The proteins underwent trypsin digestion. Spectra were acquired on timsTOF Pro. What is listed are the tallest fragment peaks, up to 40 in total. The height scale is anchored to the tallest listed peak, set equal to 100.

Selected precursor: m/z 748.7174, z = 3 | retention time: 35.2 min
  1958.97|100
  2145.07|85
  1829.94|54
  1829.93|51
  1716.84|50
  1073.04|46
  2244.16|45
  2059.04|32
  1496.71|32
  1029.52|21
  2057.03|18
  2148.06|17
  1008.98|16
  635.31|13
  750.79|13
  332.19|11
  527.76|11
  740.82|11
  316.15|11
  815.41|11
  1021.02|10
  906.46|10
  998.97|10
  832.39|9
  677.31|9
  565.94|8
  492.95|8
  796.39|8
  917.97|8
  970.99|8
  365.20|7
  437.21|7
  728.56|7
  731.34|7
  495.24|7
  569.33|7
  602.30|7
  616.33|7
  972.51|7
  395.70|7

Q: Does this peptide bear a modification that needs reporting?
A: No, there is none to report.

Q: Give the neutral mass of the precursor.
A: 2243.130 Da, from (m/z − 1.00728) × 3.

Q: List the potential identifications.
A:
- VSVELSYTHLSNGQIFHQGK | secure, 99%

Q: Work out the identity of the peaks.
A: 332.19: y3, 365.20: y6++, 815.41: y14++, 1716.84: y15, 1829.93: y16, 1958.97: y17, 1029.52: y18++, 2145.07: y19, 1073.04: y19++, 1021.02: b18++, 906.46: y16-H2O++, 970.99: y17-H2O++, 316.15: SVE internal

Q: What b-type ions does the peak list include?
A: b18.